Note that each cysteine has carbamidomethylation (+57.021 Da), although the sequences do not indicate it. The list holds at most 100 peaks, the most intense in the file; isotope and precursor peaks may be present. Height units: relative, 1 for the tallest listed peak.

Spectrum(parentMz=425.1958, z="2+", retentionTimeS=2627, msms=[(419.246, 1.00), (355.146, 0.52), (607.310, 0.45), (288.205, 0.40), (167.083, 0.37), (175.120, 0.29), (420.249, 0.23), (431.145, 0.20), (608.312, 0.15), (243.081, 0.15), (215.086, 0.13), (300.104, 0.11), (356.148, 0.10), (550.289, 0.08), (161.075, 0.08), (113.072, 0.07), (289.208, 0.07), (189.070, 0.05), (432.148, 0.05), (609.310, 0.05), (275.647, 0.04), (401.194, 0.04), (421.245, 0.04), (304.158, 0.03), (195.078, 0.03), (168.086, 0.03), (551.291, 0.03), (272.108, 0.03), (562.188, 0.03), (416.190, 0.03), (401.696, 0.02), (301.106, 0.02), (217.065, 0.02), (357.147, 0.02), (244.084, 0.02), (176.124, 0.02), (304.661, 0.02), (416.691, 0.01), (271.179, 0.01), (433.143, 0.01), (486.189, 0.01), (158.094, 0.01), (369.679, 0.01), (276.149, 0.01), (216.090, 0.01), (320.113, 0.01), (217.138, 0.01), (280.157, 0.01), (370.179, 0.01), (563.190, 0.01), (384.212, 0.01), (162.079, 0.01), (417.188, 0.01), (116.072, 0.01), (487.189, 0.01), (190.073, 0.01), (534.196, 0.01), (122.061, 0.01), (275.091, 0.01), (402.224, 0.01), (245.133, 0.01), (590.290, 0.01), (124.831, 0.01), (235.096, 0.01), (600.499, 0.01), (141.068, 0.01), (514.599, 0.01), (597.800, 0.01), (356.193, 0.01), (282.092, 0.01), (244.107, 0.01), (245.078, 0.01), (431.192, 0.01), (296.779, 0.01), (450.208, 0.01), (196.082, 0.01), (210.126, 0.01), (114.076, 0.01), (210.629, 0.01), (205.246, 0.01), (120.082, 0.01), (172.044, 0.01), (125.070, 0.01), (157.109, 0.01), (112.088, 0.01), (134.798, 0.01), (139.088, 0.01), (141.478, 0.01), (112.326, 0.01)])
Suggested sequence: (pyro)-QMGMMLR
Match confidence: 99%
Chemical formula: C34H60N10O9S3 | Calculated mass: 848.3707 Da | Precursor mass error: +7.5 ppm | Explained intensity: 74% | Backbone bonds with an ion: 6 of 6 | From protein: Dual specificity calcium/calmodulin-dependent 3',5'-cyclic nucleotide phosphodiesterase 1C (PDE1C, Q14123) | Protein positions: 113-119 | Species: Homo sapiens | Neutral mass: 848.377 Da | Order taken from the database: none
Explained peaks:
| m/z | ion |
|---|---|
| 419.246 | y_3 |
| 607.310 | y_5 |
| 288.205 | y_2 |
| 175.120 | y_1 |
| 420.249 | y_3 13C |
| 431.145 | b_4 |
| 608.312 | y_5 13C |
| 243.081 | b_2 |
| 215.086 | a_2 |
| 300.104 | b_3 |
| 550.289 | y_4 |
| 161.075 | int(MG-CO) |
| 289.208 | y_2 13C |
| 189.070 | int(MG) |
| 432.148 | b_4 13C |
| 609.310 | y_5 13C2 |
| 275.647 | y_4 2+ |
| 304.158 | y_5 2+ |
| 551.291 | y_4 13C |
| 272.108 | a_3 |
| 562.188 | b_5 |
| 416.190 | parent-H2O 2+ |
| 301.106 | b_3 13C |
| 244.084 | b_2 13C |
| 176.124 | y_1 13C |
| 304.661 | y_5 2+ 13C |
| 416.691 | parent-H2O 2+ 13C |
| 271.179 | y_2-NH3 |
| 158.094 | y_1-NH3 |
| 369.679 | y_6 2+ |
| 276.149 | y_4 2+ 13C |
| 216.090 | a_2 13C |
| 320.113 | int(MGM) |
| 217.138 | int(ML-CO) |
| 370.179 | y_6 2+ 13C |
| 563.190 | b_5 13C |
| 162.079 | int(MG-CO) 13C |
| 190.073 | int(MG) 13C |
| 402.224 | y_3-NH3 |
| 245.133 | int(ML) |
| 282.092 | b_3-H2O |
| 157.109 | y_1-H2O |
| 112.088 | imm(R-NH3) |

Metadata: Sample organism: Homo sapiens. The enzyme used for digestion was trypsin. Acquired with HCD fragmentation.